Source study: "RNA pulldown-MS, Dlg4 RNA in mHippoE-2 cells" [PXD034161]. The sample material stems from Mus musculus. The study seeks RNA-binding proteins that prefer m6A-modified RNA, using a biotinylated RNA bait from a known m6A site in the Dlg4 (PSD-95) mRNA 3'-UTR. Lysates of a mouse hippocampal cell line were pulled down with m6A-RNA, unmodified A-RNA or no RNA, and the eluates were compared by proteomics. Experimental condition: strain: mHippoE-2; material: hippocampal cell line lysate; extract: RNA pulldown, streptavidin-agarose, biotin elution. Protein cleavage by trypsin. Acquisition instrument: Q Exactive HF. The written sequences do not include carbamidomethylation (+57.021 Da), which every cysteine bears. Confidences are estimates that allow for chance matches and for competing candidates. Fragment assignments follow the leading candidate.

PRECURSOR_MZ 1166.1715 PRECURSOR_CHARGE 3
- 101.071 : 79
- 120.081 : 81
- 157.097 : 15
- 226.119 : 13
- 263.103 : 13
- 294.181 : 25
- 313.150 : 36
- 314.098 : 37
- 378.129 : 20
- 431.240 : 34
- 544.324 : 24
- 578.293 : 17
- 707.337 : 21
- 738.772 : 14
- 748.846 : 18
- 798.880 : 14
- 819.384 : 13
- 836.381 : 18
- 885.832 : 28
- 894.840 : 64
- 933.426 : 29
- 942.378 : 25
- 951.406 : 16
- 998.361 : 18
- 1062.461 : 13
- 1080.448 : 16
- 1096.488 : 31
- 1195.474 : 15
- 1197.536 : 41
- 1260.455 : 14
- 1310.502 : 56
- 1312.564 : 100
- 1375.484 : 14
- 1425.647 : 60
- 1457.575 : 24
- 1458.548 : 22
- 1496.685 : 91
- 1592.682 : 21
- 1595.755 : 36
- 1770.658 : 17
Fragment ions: 294.181 (y2 +FK); 431.240 (y3 +H); 544.324 (y4 +L); 819.384 (y6 +CD); 933.426 (y7 +N); 1096.488 (y8 +Y); 1197.536 (y9 +T); 1312.564 (y10 +D); 1425.647 (y11 +I); 1496.685 (y12 +A); 748.846 (y12(2+)); 1595.755 (y13 +V); 1592.682 (y27(2+)); 313.150 (b3 +SPQ); 578.293 (b6 +PPA); 707.337 (b7 +E); 836.381 (b8 +E); 951.406 (b9 +D); 1080.448 (b10 +E); 1195.474 (b11 +D); 1310.502 (b12 +D); 1457.575 (b13 +F); 1770.658 (b16-H2O); 157.097 (a2); 226.119 (int. PQ); 263.103 (int. DF); 378.129 (int. DDF); 101.071 (imm(Q)); 120.081 (imm(F))
Likeliest peptide: SPQPPAEEDEDDFDDTLVAIDTYNCDLHFK
Probability: 0.60
Competing matches: PSQPPAEEDEDDFDDTLVAIDTYNCDLHFK (0.40)
The peaks leave doubt about the order of one residue pair.
Neutral mass: 3495.493 Da